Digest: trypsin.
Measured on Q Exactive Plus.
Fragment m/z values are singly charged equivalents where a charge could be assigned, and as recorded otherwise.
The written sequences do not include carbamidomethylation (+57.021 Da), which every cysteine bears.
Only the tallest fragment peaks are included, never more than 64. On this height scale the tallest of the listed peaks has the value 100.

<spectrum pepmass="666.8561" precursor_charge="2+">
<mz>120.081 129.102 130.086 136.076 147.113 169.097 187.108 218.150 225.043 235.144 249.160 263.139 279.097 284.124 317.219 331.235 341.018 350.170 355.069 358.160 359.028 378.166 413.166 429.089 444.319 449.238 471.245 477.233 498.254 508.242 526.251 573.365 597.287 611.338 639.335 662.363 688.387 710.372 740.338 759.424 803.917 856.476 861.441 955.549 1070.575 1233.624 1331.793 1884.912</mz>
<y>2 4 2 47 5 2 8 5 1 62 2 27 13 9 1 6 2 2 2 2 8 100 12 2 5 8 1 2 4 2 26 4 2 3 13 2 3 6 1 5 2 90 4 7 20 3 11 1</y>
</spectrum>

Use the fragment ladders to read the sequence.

The precursor sits at m/z 666.8561 with charge 2+, so the neutral mass is 1331.698 Da.

y ladder, read from the C-terminal end, beginning with water plus a proton (19.018):
y1 147.113: +128.095 = K
y2 218.150: +71.037 = A
y3 331.235: +113.085 = L/I
y4 444.319: +113.084 = L/I
y5 573.365: +129.046 = E
y6 688.387: +115.022 = D
y7 759.424: +71.037 = A
y8 856.476: +97.052 = P
y9 955.549: +99.073 = V
y10 1070.575: +115.026 = D
y11 1233.624: +163.049 = Y
What remains between the final y ion and the whole peptide (MH+)? 99.08 = V

b ions in order from the N-terminus, measured from a proton (1.007):
b2 263.139: +262.132 = a gap, perhaps V + Y
b3 378.166: +115.027 = D
b4 477.233: +99.067 = V

VYDVPADELIAK matches; calculated mass 1331.697 Da. Note that the steps do not separate L from I.

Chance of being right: 99%
Ions assigned: 147.113 y1+ | 218.150 y2+ | 331.235 y3+ | 444.319 y4+ | 573.365 y5+ | 688.387 y6+ | 759.424 y7+ | 856.476 y8+ | 955.549 y9+ | 1070.575 y10+ | 1233.624 y11+ | 263.139 b2+ | 378.166 b3+ | 477.233 b4+ | 129.102 y1-H2O+ | 130.086 y1-NH3+ | 235.144 a2+ | 350.170 a3+ | 449.238 a4+ | 169.097 internal PA | 279.097 internal YD | 284.124 internal PAD | 358.160 internal DEL | 413.166 internal PADE | 471.245 internal DELI | 526.251 internal PADEL | 639.335 internal PADELI | 136.076 imm(Y)